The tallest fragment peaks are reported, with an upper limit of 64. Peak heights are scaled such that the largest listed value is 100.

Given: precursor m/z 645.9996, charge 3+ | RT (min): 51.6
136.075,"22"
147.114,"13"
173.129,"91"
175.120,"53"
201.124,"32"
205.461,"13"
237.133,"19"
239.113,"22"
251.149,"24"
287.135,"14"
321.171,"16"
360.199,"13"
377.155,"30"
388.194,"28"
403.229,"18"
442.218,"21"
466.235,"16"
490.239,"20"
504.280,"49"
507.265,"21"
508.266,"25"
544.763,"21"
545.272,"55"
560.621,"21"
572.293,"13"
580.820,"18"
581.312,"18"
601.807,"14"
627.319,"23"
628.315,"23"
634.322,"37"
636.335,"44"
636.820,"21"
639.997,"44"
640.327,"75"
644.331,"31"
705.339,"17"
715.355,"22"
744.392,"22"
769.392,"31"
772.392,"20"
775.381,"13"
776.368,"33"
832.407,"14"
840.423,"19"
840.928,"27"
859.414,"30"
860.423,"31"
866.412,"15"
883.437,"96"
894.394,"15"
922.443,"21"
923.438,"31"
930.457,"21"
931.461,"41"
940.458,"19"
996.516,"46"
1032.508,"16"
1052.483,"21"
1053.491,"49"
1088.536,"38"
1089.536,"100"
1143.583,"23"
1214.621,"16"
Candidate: QQHLSQAFINQHTVER
Posterior probability: 99%
Close rivals: none
Modifications: none; Elemental formula: C83H130N28O26; Calculated mass: 1934.9711 Da; Precursor error: +3.0 ppm; Intensity explained: 56%; Backbone bonds with an ion: 11 of 15; Neutral mass: 1934.977 Da
Peak labels: 173.129 [internal LS-CO], 175.120 [y1], 201.124 [internal LS], 239.113 [b2-H2O], 251.149 [internal HL], 287.135 [y2-NH3], 321.171 [y5++], 377.155 [b3-NH3], 388.194 [b7-H2O++], 403.229 [y3], 442.218 [y7++], 466.235 [internal QHLS], 490.239 [b4-NH3], 504.280 [y4], 507.265 [b4], 560.621 [y14+++], 572.293 [y9++], 639.997 [precursor-H2O+++], 640.327 [precursor-NH3+++], 705.339 [b6-NH3], 715.355 [y12++], 769.392 [y6], 775.381 [b7-H2O], 776.368 [b7-NH3], 840.423 [y14++], 840.928 [y14++ M+1], 866.412 [y7-NH3], 883.437 [y7], 922.443 [b8-H2O], 923.438 [b8-NH3], 940.458 [b8], 996.516 [y8], 1143.583 [y9], 1214.621 [y10]

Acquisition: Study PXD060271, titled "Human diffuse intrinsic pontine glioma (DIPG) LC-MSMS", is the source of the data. organism=Homo sapiens. Sample details: material: cells; extract: anti-Flag immunoprecipitation. Peptides were generated by digestion with trypsin. The peptide ions were fragmented by HCD; the mass spectrometer was Q Exactive HF.